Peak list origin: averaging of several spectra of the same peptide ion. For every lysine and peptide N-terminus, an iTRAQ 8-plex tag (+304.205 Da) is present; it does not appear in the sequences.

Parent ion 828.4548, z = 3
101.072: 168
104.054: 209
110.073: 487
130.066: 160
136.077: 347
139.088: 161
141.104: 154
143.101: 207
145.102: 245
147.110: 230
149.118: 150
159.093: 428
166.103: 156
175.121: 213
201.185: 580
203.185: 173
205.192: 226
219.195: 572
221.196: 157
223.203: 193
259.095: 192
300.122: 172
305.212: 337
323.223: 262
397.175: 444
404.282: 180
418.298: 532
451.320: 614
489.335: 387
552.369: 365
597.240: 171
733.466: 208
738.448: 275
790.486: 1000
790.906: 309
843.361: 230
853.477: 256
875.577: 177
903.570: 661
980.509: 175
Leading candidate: IAMLGIPPSDMSIDWTK
Est. probability: 0.99
Formula: C98[13C]14H183N25[15N]2O31S2
Calculated monoisotopic mass: 2482.3425 Da
Explained intensity: 52%
Cleavages seen: 9 of 16
Identified fragments: 451.320 y1 | 552.369 y2 | 738.448 y3 | 853.477 y4 | 790.906 y11²⁺ | 418.298 b1 | 489.335 b2 | 733.466 b4 | 790.486 b5 | 903.570 b6 | 875.577 a6 | 300.122 internal PSD | 397.175 internal PPSD | 104.054 Imm-M | 159.093 Imm-W | 305.212 intact tag

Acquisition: The sample comes from Escherichia coli. Fragmented by HCD.